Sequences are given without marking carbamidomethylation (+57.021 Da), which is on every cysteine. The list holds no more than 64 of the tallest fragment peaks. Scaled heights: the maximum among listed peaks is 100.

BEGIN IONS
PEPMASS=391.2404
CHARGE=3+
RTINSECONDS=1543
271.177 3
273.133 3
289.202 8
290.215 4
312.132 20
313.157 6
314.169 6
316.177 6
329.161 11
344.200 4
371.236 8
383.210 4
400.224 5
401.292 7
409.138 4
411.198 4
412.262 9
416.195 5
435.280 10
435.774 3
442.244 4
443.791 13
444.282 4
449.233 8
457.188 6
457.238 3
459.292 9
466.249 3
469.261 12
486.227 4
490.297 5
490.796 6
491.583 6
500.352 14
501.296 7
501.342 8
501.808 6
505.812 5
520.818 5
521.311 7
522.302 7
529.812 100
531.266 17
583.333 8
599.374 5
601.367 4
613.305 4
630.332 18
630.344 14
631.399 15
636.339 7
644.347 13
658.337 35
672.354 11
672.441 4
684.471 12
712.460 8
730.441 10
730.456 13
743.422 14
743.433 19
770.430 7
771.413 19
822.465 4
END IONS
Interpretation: IGDRVMVLIR (very likely)
Modifications: none | Molecular formula: C51H94N16O13S | Error: +7.4 ppm | Explained intensity: 39% | Bonds covered: 7 of 9 | Observed mass: 1170.699 Da
Fragment ions: 529.812 is y9(2+), 771.413 is b7, 631.399 is y5, 500.352 is y4, 743.422 is a7, 443.791 is y7(2+), 730.456 is y6, 672.354 is b6, 435.280 is y7-NH3(2+), 501.296 is y8(2+), 401.292 is y3, 490.796 is b9-H2O(2+) isotope, 490.297 is b9-H2O(2+), 344.200 is internal MVL, 442.244 is b4, 271.177 is y2-NH3

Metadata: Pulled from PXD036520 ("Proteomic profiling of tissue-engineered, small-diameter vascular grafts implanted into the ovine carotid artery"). The sample was obtained from Ovis aries. Proteins were digested with trypsin. The spectra were recorded on timsTOF Pro.